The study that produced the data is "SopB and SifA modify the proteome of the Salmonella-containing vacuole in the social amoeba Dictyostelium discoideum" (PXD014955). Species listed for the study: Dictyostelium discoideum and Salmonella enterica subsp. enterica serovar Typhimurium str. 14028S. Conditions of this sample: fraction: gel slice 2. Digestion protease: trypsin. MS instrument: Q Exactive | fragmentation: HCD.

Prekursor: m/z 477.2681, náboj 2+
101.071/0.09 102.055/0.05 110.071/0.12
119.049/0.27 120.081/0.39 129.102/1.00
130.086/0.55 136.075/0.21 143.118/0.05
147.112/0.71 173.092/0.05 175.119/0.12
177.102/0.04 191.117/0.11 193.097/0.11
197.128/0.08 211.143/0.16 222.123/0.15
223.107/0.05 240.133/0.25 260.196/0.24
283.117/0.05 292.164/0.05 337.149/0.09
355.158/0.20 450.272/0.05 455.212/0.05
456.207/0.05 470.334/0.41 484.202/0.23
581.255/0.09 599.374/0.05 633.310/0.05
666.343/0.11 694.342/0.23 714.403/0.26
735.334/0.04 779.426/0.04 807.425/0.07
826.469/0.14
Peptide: [-17.0265]-QKDEPLIK, probability 0.99
Molecular formula: C43H72N10O14; Calculated mass: 952.5229 Da; Matched intensity: 73%; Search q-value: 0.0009; Protein's organism: Dictyostelium discoideum; Measured neutral mass: 952.522 Da
Fragment assignments: immonium Q = 101.071; immonium E = 102.055; y1-H2O+ = 129.102; y1-NH3+ = 130.086; y1+ = 147.112; int. PL = 211.143; b2-H2O+ = 222.123; b2-NH3+ = 223.107; b2+ = 240.133; y2+ = 260.196; b3-H2O+ = 337.149; b3+ = 355.158; int. DEPL = 455.212; a4+ = 456.207; y4+ = 470.334; b4+ = 484.202; b5+ = 581.255; y5+ = 599.374; a6+ = 666.343; b6+ = 694.342; y6+ = 714.403; a7+ = 779.426; b7+ = 807.425